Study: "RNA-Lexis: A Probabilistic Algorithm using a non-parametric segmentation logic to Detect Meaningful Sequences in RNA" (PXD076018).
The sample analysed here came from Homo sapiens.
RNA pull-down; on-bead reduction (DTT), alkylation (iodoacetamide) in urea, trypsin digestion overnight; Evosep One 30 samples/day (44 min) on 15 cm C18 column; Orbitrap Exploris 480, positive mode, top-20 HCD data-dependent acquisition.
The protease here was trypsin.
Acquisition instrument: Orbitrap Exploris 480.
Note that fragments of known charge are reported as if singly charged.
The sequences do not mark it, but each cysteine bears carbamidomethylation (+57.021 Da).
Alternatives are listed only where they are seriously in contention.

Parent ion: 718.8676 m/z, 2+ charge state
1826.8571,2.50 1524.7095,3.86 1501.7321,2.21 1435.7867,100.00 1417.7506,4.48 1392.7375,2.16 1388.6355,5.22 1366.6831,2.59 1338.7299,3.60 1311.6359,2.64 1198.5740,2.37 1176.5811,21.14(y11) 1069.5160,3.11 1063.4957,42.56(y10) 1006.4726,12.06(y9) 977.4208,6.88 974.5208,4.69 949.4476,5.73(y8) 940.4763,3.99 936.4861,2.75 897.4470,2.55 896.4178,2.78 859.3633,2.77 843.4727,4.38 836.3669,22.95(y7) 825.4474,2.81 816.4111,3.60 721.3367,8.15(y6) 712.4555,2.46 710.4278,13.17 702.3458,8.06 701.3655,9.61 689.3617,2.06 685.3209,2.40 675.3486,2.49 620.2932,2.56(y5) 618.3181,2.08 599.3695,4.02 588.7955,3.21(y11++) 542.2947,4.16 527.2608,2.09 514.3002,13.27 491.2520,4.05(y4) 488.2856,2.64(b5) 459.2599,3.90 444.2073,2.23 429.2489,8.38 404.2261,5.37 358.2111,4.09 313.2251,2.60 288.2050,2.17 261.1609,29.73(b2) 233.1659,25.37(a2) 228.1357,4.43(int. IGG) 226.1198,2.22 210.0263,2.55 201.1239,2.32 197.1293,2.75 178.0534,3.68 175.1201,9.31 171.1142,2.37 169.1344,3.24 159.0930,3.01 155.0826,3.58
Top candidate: LFIGGLN(deam)TETNEK, probability 99%
Theoretical neutral mass: 1435.7195 Da | Precursor error: +0.8 ppm | Backbone bonds with an ion: 8 of 12 | Order not shown by the fragments: L1-F2, T10-K13